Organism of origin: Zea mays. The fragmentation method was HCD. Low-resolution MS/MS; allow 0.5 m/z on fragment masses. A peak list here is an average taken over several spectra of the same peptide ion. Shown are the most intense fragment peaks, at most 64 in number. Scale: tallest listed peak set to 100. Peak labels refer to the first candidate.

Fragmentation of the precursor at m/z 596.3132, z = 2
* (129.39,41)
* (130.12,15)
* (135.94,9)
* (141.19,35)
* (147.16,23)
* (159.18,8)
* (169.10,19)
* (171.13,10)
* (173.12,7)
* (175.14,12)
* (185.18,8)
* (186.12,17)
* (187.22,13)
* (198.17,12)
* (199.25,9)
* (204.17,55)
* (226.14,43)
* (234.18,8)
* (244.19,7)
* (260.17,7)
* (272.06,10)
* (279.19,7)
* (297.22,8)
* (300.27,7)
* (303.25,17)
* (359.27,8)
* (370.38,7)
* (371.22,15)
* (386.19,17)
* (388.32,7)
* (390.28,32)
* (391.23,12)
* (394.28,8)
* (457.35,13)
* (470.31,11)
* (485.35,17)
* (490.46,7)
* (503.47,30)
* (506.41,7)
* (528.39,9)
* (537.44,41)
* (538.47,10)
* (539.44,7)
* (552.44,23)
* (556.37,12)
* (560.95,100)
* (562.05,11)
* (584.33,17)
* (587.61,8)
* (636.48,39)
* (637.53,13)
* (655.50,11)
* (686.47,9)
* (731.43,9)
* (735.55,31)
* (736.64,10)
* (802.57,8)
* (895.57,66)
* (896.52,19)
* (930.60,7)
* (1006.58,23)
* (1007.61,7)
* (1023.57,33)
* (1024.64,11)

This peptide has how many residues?
The peptide is 11 residues long.

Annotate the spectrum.
147.16 y1 | 204.17 y2 | 303.25 y3 | 390.28 y4 | 537.44 y5 | 636.48 y6 | 735.55 y7 | 895.57 y8 | 1023.57 y9 | 560.95 y10 2+ | 169.10 b2 | 297.22 b3 | 457.35 b4 | 556.37 b5 | 655.50 b6 | 802.57 b7 | 130.12 y1-NH3 | 186.12 y2-H2O | 260.17 y5-H2O 2+ | 1006.58 y9-NH3 | 503.47 y9-H2O 2+ | 279.19 b3-H2O | 141.19 a2 | 587.61 p-H2O 2+ | 391.23 y4 iso1 | 538.47 y5 iso1 | 637.53 y6 iso1 | 736.64 y7 iso1 | 896.52 y8 iso1 | 1007.61 y9-NH3 iso1 | 1024.64 y9 iso1

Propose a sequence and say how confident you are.
APQC(+57.02)VVFSVGK
Confidence: very strong

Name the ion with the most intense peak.
It is y10 2+ at m/z 560.95: the last 10 residues (PQCVVFSVGK), charge 2+.